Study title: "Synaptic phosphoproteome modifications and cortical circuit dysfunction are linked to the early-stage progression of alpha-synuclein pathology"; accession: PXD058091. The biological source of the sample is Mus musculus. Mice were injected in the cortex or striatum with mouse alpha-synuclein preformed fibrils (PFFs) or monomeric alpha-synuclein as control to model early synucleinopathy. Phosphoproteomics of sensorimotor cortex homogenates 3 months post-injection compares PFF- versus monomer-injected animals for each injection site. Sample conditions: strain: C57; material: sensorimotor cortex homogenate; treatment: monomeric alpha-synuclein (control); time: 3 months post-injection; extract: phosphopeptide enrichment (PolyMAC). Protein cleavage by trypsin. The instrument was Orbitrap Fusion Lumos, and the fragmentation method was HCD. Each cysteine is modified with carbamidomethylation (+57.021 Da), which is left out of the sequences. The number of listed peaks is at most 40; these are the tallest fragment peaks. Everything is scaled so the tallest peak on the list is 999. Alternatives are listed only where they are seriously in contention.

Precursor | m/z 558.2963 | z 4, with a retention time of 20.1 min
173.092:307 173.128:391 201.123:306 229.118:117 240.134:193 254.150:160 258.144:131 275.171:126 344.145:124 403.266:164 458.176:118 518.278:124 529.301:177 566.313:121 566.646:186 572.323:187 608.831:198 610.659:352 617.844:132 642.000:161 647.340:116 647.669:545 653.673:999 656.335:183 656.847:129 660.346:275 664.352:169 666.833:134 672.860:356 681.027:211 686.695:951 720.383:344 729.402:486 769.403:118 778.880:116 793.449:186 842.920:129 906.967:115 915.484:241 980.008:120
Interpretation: KELDESVLGQTGPYRRPER
Estimated confidence: tentative, 60%
Neutral mass: 2229.156 Da
Ions assigned: {"b2-H2O": 240.134, "b2": 258.144, "y9++": 566.313, "b16+++": 610.659, "b16-NH3++": 906.967, "b16++": 915.484}